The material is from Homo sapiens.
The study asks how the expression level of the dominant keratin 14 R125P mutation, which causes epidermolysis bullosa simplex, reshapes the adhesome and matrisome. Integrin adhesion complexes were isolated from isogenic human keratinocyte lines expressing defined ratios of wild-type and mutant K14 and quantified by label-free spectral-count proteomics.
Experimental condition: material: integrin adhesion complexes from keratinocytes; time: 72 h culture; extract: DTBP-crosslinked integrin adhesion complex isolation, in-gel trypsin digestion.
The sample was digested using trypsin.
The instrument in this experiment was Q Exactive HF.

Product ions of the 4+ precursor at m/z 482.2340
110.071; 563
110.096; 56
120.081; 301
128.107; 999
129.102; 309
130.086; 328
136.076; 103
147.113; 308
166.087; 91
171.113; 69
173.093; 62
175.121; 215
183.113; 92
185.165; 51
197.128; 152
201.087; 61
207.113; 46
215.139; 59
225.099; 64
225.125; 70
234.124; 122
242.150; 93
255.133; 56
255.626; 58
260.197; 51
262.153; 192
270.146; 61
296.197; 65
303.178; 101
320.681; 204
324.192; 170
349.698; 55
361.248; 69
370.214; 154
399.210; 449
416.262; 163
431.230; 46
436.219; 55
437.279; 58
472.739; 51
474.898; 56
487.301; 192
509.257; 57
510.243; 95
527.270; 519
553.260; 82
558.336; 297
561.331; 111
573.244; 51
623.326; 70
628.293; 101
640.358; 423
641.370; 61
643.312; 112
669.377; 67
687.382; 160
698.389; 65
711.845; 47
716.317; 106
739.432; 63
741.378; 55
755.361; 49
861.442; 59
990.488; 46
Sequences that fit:
1. [Acetyl]-LNFSHGTHEYHAETIK [85%]
PTMs: acetylation on the N-terminus
Molecular formula: C86H124N24O27
Calculated monoisotopic mass: 1924.9068 Da
Precursor mass error: +0.1 ppm
Matched intensity: 51%
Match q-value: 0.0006
From protein: Pyruvate kinase PKM (PKM, P14618)
Protein positions: 74-89
Organism: Homo sapiens
Stretches of unproven order: L1-N2, G6-H8, A12-E13
Fragment annotation:
147.113	y1
260.197	y2
361.248	y3
561.331	y5
698.389	y6
349.698	y6++
861.442	y7
431.230	y7++
990.488	y8
643.312	y11++
711.845	y12++
474.898	y12+++
755.361	y13++
270.146	b2
129.102	y1-H2O
130.086	y1-NH3
399.210	b3-H2O
128.107	a1
242.150	a2
173.093	internal AE-CO
197.128	internal TI-H2O
201.087	internal AE
215.139	internal TI
225.099	internal SH
110.071	H immonium
120.081	F immonium
136.076	Y immonium